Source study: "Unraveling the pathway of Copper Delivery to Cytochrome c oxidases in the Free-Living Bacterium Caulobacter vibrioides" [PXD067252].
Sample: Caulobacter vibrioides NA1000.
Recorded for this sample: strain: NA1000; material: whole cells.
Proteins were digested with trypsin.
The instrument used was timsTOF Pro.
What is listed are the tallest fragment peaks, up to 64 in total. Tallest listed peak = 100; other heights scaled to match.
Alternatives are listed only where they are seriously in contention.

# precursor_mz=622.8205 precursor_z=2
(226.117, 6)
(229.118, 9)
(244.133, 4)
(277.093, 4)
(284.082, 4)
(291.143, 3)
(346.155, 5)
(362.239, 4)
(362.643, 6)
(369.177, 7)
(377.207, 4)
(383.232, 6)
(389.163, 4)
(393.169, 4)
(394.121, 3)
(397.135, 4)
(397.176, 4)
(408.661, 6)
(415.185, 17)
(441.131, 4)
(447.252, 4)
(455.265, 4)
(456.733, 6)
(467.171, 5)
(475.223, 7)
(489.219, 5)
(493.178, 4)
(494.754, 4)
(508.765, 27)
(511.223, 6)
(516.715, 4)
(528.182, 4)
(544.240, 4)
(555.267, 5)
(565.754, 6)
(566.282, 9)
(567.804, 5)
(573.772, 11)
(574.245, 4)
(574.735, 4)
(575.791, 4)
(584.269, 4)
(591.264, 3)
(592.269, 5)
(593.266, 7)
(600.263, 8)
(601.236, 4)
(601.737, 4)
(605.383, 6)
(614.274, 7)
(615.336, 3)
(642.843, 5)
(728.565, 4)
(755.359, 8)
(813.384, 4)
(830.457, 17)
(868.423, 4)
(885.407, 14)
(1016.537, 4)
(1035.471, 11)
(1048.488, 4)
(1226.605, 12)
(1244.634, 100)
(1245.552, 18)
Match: LDADPEKVTEK
P(correct): 40%
Alternatives: none
Neutral mass: 1243.626 Da
Explained peaks:
(226.117, 6) (?)
(229.118, 9) (b2)
(244.133, 4) (?)
(277.093, 4) (?)
(284.082, 4) (?)
(291.143, 3) (?)
(346.155, 5) (?)
(362.239, 4) (?)
(362.643, 6) (?)
(369.177, 7) (?)
(377.207, 4) (y3)
(383.232, 6) (?)
(389.163, 4) (?)
(393.169, 4) (?)
(394.121, 3) (?)
(397.135, 4) (?)
(397.176, 4) (b4-H2O)
(408.661, 6) (?)
(415.185, 17) (b4)
(441.131, 4) (?)
(447.252, 4) (?)
(455.265, 4) (?)
(456.733, 6) (?)
(467.171, 5) (?)
(475.223, 7) (?)
(489.219, 5) (?)
(493.178, 4) (?)
(494.754, 4) (?)
(508.765, 27) (y9(2+))
(511.223, 6) (?)
(516.715, 4) (?)
(528.182, 4) (?)
(544.240, 4) (?)
(555.267, 5) (?)
(565.754, 6) (?)
(566.282, 9) (y10(2+))
(567.804, 5) (?)
(573.772, 11) (?)
(574.245, 4) (?)
(574.735, 4) (?)
(575.791, 4) (?)
(584.269, 4) (?)
(591.264, 3) (?)
(592.269, 5) (?)
(593.266, 7) (?)
(600.263, 8) (?)
(601.236, 4) (?)
(601.737, 4) (?)
(605.383, 6) (?)
(614.274, 7) (?)
(615.336, 3) (?)
(642.843, 5) (?)
(728.565, 4) (?)
(755.359, 8) (?)
(813.384, 4) (?)
(830.457, 17) (y7)
(868.423, 4) (?)
(885.407, 14) (?)
(1016.537, 4) (y9)
(1035.471, 11) (?)
(1048.488, 4) (?)
(1226.605, 12) (?)
(1244.634, 100) (precursor)
(1245.552, 18) (?)